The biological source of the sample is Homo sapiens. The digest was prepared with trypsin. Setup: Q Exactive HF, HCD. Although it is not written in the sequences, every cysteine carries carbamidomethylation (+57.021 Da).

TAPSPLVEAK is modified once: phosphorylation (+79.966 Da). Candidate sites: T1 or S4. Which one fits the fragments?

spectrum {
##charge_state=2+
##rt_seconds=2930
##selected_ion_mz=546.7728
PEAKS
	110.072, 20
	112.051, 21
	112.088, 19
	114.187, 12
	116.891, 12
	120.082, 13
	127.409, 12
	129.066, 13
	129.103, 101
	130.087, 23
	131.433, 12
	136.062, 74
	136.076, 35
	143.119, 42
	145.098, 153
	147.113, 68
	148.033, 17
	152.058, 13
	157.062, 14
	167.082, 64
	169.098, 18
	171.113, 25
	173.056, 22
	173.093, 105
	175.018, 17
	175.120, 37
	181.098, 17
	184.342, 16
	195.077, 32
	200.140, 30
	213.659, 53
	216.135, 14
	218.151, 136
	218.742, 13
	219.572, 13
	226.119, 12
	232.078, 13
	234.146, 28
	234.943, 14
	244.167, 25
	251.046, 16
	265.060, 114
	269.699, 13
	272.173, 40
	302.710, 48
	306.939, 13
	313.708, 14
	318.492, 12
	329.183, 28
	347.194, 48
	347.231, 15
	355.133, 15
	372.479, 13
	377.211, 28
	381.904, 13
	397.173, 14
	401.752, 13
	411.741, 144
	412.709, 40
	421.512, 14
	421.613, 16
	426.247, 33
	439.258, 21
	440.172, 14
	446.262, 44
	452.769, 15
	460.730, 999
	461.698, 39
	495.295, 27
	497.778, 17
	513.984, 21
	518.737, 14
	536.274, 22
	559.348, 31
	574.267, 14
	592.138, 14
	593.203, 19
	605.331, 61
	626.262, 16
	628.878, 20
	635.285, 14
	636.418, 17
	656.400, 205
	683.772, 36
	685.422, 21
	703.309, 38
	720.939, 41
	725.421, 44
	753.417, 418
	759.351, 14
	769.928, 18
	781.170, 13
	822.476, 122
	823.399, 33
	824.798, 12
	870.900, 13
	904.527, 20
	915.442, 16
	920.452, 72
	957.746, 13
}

There is a fit between b2+ at 173.093, y8++ at 460.730 and y8+ at 920.452 and S4, and none between b2+ at 173.093, y8++ at 460.730 and y8+ at 920.452 and T1. So it is S4: TAPS(ph)PLVEAK.

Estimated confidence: 0.99
Peak identities: 129.10 y1-H2O+, 130.09 y1-NH3+, 145.10 a2+, 147.11 y1+, 169.10 internal AP, 173.09 b2+, 200.14 y2-H2O+, 218.15 y2+, 265.06 internal PS(ph), 329.18 y3-H2O+, 347.19 y3+, 411.74 y8-H3PO4++, 439.26 internal PLVE, 446.26 y4+, 460.73 y8++, 559.35 y5+, 574.27 internal PS(ph)PLV, 656.40 y6+, 703.31 internal PS(ph)PLVE, 725.42 y7-H3PO4+, 822.48 y8-H3PO4+, 823.40 y7+, 920.45 y8+